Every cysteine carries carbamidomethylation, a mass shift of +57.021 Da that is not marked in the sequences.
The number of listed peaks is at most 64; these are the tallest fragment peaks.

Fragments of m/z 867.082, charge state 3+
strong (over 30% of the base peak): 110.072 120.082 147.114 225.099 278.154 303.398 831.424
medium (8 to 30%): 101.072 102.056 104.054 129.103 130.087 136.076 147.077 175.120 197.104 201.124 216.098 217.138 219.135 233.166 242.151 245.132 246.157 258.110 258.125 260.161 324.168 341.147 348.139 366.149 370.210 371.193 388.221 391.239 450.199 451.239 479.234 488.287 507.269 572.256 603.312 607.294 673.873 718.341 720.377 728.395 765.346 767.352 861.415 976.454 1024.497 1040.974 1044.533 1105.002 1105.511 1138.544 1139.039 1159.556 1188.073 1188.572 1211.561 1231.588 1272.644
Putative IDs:
* HSVNNPYSQFRDEYTLEQIMK, probability 0.99
Modifications: none
Matched intensity: 57%
Bond coverage: 9 of 20
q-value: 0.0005
Neutral mass: 2598.224 Da
Order not shown by the fragments: P6-L16
Interpreted peaks: 110.072 [immonium H], 120.082 [immonium F], 225.099 [b2+], 147.114 [y1+], 278.154 [y2+], 129.103 [y1-H2O+], 1040.974 [b17++], 242.151 [int. QI], 1105.511 [b18++ iso1], 1139.039 [y18++ iso1], 217.138 [int. IM-CO], 1188.572 [y19++ iso1], 136.076 [immonium Y], 101.072 [immonium Q], 245.132 [int. IM], 861.415 [precursor-NH3+++], 1231.588 [y20++], 102.056 [immonium E], 130.087 [y1-NH3+], 1105.002 [b18++], 1024.497 [y16++], 104.054 [immonium M], 391.239 [y3+], 216.098 [int. SQ], 1138.544 [y18++], 1188.073 [y19++], 197.104 [a2+], 258.110 [int. EQ], 976.454 [b16++], 324.168 [b3+], 371.193 [int. LEQ]

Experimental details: The specimen is from Drosophila melanogaster. Cleaved with trypsin. The fragmentation method was HCD.